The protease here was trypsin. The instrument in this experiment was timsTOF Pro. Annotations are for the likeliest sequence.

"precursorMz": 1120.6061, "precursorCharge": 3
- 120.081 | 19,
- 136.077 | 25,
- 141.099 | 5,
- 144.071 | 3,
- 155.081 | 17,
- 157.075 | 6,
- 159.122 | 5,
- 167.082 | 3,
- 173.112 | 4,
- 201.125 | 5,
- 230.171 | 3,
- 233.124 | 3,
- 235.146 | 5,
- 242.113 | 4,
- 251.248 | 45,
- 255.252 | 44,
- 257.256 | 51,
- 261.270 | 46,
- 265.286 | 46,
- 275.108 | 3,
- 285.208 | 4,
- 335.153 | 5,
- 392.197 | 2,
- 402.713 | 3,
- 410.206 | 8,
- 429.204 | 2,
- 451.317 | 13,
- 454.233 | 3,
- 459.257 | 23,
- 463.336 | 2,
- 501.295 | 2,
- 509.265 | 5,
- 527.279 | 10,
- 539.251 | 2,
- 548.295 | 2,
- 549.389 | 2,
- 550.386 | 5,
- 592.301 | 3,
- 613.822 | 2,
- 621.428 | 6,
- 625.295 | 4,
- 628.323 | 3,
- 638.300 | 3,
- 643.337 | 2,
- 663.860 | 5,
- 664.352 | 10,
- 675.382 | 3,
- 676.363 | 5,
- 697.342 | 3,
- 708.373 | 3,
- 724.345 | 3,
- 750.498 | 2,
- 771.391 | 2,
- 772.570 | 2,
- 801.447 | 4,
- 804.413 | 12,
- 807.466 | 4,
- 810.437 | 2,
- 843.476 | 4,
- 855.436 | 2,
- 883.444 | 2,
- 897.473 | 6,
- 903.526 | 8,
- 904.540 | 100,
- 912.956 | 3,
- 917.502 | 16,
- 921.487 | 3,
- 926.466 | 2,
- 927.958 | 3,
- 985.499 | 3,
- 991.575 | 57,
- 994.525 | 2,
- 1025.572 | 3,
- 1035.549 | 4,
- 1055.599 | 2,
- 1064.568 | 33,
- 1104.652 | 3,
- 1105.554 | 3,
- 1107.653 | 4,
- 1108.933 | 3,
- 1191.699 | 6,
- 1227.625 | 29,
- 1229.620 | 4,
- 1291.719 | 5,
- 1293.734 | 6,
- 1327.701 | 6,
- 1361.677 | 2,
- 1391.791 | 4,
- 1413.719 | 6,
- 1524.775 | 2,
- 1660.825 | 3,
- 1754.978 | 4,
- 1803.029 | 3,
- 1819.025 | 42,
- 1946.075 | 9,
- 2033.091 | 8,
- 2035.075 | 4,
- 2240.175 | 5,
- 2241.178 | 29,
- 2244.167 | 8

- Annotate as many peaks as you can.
  451.317	y1
550.386	y2
621.428	y3
904.540	y6
991.575	y7
1104.652	y8
1191.699	y9
1391.791	y11
1819.025	y16
548.295	b2
676.363	b3
804.413	b4
917.502	b5
1064.568	b6
1227.625	b7
1413.719	b9
1524.775	b10-17
242.113	internal-PGS
410.206	internal-FYV
527.279	internal-PGSSVV
120.081	imm F
136.077	imm Y

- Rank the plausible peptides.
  {"(tmtpro)-NEQQLFYVSQPGSSVVTSLSPGEAVK(tmtpro)": "confident, 99%"}

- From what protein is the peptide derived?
  Double-strand break repair protein (Mre11, G3HSN6), residues 256 to 281.

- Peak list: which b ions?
  b2, b3, b4, b5, b6, b7 and b9.